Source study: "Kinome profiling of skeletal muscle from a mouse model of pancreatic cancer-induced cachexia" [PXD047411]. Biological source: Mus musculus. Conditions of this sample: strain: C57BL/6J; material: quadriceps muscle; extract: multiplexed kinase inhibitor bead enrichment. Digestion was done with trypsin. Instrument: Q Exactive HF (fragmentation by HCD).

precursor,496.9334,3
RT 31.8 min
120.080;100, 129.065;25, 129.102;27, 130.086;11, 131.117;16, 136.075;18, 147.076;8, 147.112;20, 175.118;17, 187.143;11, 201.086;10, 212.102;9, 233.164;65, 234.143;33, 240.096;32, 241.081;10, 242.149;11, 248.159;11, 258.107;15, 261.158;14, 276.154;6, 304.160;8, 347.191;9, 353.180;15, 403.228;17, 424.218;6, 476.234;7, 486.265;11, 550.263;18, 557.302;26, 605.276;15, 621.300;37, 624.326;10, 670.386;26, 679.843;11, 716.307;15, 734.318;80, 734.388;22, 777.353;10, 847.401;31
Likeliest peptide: LQAEEDKVNTLTK (prob. 65%)
Fragment annotation:
* 129.10 = y1-H2O
* 147.11 = y1
* 679.84 = y12-NH3^2+
* 242.15 = b2
* 248.16 = y2
* 130.09 = y1-NH3
* 624.33 = y11^2+
* 424.22 = b4-H2O